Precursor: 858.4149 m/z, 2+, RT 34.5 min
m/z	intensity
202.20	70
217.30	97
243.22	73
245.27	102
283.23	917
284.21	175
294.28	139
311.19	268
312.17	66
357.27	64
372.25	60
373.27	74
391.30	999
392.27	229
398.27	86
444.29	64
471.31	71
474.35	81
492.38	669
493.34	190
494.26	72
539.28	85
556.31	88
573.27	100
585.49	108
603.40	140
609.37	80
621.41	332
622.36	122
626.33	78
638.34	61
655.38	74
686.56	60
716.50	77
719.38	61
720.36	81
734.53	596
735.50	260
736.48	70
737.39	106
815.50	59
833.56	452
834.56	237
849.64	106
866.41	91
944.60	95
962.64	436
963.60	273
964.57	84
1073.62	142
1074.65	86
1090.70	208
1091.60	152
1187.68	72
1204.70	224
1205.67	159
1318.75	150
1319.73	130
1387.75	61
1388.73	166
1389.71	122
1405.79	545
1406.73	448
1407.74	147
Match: FYSNNQEVLETPFK
Reliability: 99%
Not ruled out: n/a
PTMs: none; Chemical formula: C79H114N18O25; Calculated monoisotopic mass: 1714.8203 Da; Cleavages seen: 11 of 13; Precursor neutral mass: 1714.815 Da; Residues the ladder does not order: F1-Y2, F13-K14
Ions assigned:
* 391.30 = y3+
* 283.23 = a2+
* 492.38 = y4+
* 734.53 = y6+
* 1405.79 = y12+
* 833.56 = y7+
* 1406.73 = y12+ M+1
* 962.64 = y8+
* 621.41 = y5+
* 963.60 = y8+ M+1
* 311.19 = b2+
* 735.50 = y6+ M+1
* 834.56 = y7+ M+1
* 392.27 = y3+ M+1
* 1204.70 = y10+
* 1090.70 = y9+
* 493.34 = y4+ M+1
* 1388.73 = y12-NH3+
* 1205.67 = y10+ M+1
* 1091.60 = y9+ M+1
* 1318.75 = y11+
* 1073.62 = y9-NH3+
* 294.28 = y2+
* 1319.73 = y11+ M+1
* 622.36 = y5+ M+1
* 1389.71 = y12-NH3+ M+1
* 737.39 = b6-NH3+
* 849.64 = p-H2O++
* 944.60 = y8-H2O+
* 866.41 = b7-NH3+
* 398.27 = b3+
* 1074.65 = y9-NH3+ M+1
* 474.35 = y4-H2O+
* 609.37 = b5-NH3+
* 626.33 = b5+
* 716.50 = y6-H2O+
* 373.27 = y3-H2O+
* 1187.68 = y10-NH3+
* 1387.75 = y12-H2O+
* 815.50 = y7-H2O+

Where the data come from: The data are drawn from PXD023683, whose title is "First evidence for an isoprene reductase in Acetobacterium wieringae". Experimental condition: organism: enrichment culture (Acetobacterium wieringae and Comamonas sp.); material: cells; medium: H2/bicarbonate minimal medium; treatment: no isoprene; time: 10 days. The digesting enzyme was trypsin. The mass spectrometer used was Orbitrap Fusion Lumos, with HCD as the fragmentation method. MS2 resolution: low (0.5 m/z tolerance).